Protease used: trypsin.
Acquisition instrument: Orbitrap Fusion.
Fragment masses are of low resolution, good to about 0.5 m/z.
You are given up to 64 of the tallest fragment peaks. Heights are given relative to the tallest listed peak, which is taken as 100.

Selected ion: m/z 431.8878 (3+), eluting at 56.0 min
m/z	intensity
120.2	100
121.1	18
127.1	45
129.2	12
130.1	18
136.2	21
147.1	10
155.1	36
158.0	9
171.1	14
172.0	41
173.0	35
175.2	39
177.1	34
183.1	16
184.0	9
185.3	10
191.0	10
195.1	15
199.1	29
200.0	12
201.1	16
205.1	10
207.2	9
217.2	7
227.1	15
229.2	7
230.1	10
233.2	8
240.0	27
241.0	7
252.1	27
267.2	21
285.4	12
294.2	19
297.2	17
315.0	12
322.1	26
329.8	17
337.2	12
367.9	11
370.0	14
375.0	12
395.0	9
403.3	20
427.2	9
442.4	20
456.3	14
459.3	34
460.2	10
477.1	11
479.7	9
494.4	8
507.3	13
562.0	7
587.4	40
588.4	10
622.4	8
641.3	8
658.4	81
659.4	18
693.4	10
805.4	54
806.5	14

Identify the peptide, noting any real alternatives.
GNLGFFAQHFR
Estimated probability: 0.99

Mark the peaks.
120.2 is immonium F, 658.4 is y(5)+, 805.4 is y(6)+, 172.0 is b(2)+, 587.4 is y(4)+, 175.2 is y(1)+, 155.1 is b(2)-NH3+, 459.3 is y(3)+, 322.1 is y(2)+, 267.2 is b(3)-H2O+, 403.3 is y(6)++, 294.2 is y(4)++, 659.4 is y(5)+ isotope, 329.8 is y(5)++, 806.5 is y(6)+ isotope, 477.1 is y(7)++, 460.2 is y(3)+ isotope, 230.1 is y(3)++, 588.4 is y(4)+ isotope, 641.3 is y(5)-NH3+, 562.0 is y(9)++

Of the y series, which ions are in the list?
y1, y2, y3, y4, y5, y6, y7 and y9.

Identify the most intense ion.
That's immonium F at m/z 120.2, in other words the immonium ion of phenylalanine.

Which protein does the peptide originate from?
Alpha/beta-fold C-C bond hydrolase (MSMEI_2827, I7G7R3), residues 61 to 71 (shared; other genes: 1).